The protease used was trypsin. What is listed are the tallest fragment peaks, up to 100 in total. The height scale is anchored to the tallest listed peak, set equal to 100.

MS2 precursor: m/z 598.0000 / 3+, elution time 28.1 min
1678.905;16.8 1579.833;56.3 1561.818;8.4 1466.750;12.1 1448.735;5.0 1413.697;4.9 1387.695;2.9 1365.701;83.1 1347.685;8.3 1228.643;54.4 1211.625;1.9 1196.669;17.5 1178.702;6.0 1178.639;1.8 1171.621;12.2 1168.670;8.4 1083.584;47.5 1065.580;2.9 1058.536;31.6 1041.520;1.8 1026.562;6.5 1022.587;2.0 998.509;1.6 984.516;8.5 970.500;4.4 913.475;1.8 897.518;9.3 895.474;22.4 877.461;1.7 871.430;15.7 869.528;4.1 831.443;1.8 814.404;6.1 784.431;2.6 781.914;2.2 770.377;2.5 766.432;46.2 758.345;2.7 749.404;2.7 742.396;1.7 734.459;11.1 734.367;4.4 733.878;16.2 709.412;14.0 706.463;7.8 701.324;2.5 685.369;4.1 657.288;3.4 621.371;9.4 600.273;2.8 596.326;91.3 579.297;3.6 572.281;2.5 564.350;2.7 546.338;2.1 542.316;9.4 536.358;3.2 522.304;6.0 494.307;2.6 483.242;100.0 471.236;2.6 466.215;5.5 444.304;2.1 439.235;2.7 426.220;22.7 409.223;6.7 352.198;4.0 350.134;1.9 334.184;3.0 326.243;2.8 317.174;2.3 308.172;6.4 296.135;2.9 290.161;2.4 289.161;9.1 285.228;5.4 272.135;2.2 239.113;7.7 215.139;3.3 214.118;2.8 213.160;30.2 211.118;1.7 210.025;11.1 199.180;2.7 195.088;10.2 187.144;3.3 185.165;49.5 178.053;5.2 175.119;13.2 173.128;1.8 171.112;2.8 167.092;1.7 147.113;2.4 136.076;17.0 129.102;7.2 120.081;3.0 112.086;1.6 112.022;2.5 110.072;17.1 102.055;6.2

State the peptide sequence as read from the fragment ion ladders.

The precursor at m/z 598.0000, charge 3+, has a neutral mass of 1790.978 Da.

y series, read from the C-terminus, beginning at water plus a proton (19.018):
y1 175.119: +156.101 = R
y2 289.161: +114.042 = N
y3 426.220: +137.059 = H
y4 483.242: +57.022 = G
y5 596.326: +113.084 = L/I
y6 709.412: +113.086 = L/I
y7 766.432: +57.020 = G
y8 895.474: +129.042 = E
y9 1058.536: +163.062 = Y
y10 1171.621: +113.085 = L/I
y11 1228.643: +57.022 = G
y12 1365.701: +137.058 = H
y13 1466.750: +101.049 = T
y14 1579.833: +113.083 = L/I
y15 1678.905: +99.072 = V
What remains between the final y ion and the whole peptide (MH+)? 113.08 = L/I

From a start of one proton (1.007), the b ions read from the N-terminal end:
b2 213.160: +212.153 = a gap consistent with L/I + V
b3 326.243: +113.083 = L/I
b5 564.350: +238.107 = a gap consistent with H + T
b6 621.371: +57.021 = G
b7 734.459: +113.088 = L/I
b8 897.518: +163.059 = Y
b9 1026.562: +129.044 = E
b10 1083.584: +57.022 = G
b11 1196.669: +113.085 = L/I

Matched to LVLTHGLYEGLLGHNR, 1790.979 Da calc. Note that the steps do not separate L from I.

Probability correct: 0.99
Interpreted peaks: 483.242 -> y4, 596.326 -> y5, 1365.701 -> y12, 1579.833 -> y14, 1228.643 -> y11, 185.165 -> a2, 1083.584 -> b10, 766.432 -> y7, 1058.536 -> y9, 213.160 -> b2, 426.220 -> y3, 895.474 -> y8, 1196.669 -> b11, 110.072 -> immonium H, 136.076 -> immonium Y, 1678.905 -> y15, 733.878 -> y13²⁺, 709.412 -> y6, 175.119 -> y1, 1171.621 -> y10, 1466.750 -> y13, 734.459 -> b7, 195.088 -> int HG, 621.371 -> b6, 897.518 -> b8, 289.161 -> y2, 1561.818 -> y14-H2O, 1168.670 -> a11, 1347.685 -> y12-H2O, 706.463 -> a7, 239.113 -> int TH, 1026.562 -> b9, 308.172 -> int HGL, 102.055 -> immonium E, 466.215 -> y4-NH3, 1448.735 -> y13-H2O, 869.528 -> a8, 352.198 -> int LTH, 579.297 -> y5-NH3, 215.139 -> int LT, 187.144 -> int LT-CO, 536.358 -> a5, 1065.580 -> b10-H2O, 296.135 -> int THG, 171.112 -> int GL, 326.243 -> b3, 564.350 -> b5, 439.235 -> y8-H2O²⁺, 749.404 -> y7-NH3, 471.236 -> int HGLY, 781.914 -> y14-NH3²⁺, 272.135 -> y2-NH3, 546.338 -> b5-H2O, 1211.625 -> y11-NH3, 350.134 -> int YEG, 1041.520 -> y9-NH3, 831.443 -> y15-NH3²⁺, 211.118 -> int TH-CO, 877.461 -> y8-H2O, 167.092 -> int HG-CO, 112.086 -> immonium R-NH3